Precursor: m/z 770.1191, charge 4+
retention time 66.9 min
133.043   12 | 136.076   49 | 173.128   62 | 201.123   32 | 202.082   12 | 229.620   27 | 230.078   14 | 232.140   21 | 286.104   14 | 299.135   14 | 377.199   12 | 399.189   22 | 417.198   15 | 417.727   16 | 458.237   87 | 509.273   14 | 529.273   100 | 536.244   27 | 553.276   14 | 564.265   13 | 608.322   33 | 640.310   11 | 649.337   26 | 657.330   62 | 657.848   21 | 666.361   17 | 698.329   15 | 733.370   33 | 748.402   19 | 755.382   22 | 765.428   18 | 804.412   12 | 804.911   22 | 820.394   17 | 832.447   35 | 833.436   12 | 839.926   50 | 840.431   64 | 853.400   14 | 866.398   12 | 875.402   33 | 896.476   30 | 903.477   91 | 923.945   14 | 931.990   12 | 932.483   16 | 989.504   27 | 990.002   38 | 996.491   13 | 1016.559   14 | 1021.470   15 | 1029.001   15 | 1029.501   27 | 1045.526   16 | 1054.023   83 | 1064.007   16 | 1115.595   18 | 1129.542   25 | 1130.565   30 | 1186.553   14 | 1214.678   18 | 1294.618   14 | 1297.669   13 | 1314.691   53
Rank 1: DTSLFPFEKEGPHYTPPISNYQAPEGR
Assignment confidence: 0.90
Formula: C140H201N35O44; Theoretical neutral mass: 3076.4567 Da; Precursor error: -3.0 ppm; Intensity explained: 35%; Protein's organism: Mus musculus; Order not shown by the fragments: D1-L4, P6-T15, P17-I18, S19-N20, P24-E25, G26-R27
Marked peaks: y5 (529.273), y4 (458.237), y6 (657.330), imm. Y (136.076), b15²⁺ (875.402), b18²⁺ isotope (1029.501), y4²⁺ (229.620), b20²⁺ (1129.542), b4-H2O (399.189), y2 (232.140), y7 (820.394), b19-NH3²⁺ (1064.007), b18²⁺ (1029.001), b4 (417.198), y9 (1021.470), internal PPISN (509.273), b3-H2O (286.104), b16²⁺ (923.945), b5 (564.265), b15-H2O²⁺ (866.398), y6-NH3 (640.310)

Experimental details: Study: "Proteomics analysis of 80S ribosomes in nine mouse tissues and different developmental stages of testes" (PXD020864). This sample is of Mus musculus origin. Protein cleavage by trypsin. The spectra come from Orbitrap Fusion Lumos, and fragmentation was by HCD.